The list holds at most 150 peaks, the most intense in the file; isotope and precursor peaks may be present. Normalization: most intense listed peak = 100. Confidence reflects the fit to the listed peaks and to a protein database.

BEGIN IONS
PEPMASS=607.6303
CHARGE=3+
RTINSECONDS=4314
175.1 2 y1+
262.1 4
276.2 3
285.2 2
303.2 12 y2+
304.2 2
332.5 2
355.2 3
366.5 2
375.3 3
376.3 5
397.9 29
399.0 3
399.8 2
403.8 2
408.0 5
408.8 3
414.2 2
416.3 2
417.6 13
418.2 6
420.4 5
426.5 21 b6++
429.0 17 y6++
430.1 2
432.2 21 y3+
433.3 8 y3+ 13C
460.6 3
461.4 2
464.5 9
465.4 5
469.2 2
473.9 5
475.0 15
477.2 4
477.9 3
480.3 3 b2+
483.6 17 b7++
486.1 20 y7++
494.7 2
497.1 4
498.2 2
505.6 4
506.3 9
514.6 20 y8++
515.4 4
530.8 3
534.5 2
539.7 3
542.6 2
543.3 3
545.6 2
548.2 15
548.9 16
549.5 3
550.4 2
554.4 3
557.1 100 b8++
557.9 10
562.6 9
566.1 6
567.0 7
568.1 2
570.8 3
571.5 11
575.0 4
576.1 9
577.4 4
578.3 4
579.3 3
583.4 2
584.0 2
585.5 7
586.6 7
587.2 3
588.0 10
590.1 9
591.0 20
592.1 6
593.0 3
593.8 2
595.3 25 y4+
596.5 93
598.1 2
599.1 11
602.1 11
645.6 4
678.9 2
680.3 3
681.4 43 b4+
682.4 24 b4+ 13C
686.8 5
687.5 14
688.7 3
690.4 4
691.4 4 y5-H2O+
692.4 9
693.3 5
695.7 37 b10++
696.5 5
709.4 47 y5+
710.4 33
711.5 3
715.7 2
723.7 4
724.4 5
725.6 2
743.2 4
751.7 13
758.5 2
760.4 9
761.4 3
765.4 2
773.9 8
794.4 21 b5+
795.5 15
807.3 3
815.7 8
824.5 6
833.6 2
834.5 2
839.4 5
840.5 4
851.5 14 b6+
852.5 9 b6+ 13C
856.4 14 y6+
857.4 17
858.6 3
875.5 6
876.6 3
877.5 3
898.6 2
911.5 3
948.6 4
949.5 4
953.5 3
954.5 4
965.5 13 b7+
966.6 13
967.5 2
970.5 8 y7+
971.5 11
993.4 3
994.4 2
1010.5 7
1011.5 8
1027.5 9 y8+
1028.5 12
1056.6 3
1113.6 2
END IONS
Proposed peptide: [+229.1629]-YSSNLGNFNYEQR
Estimated probability: 99%
Also possible: none
Modified residues: a TMT 6/10/11-plex tag on the N-terminus; Elemental formula: C77[13C]4H118N21[15N]O26; Error: -0.1 ppm; Cleavages seen: 10 of 12; Neutral mass: 1819.869 Da; Stretches of unproven order: Y1-S2, S3-N4

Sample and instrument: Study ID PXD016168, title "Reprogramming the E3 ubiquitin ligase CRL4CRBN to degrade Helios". The specimen is from Homo sapiens. The study develops small-molecule molecular glues that reprogram the CRL4-CRBN E3 ligase to degrade the Treg transcription factor Helios. Global proteomics in Jurkat cells treated with DMSO (triplicate) or 1 µM of compound ALV1 or ALV2 for 4 hours assesses degradation selectivity, with all conditions multiplexed in one TMT 11-plex pool analysed as 24 fractions. Recorded for this sample: run type: fraction series; strain: Jurkat; material: cells; health: T-cell acute lymphoblastic leukemia cell line; time: 4 hours; tmt channels: vehicle (DMSO) x3, ALV1 1 µM, ALV2 1 µM; fraction: 22. The protease used was trypsin. Mass spectrometer: Orbitrap Fusion Lumos. Fragmentation method: CID. The fragment scans are low resolution (about ±0.5 m/z).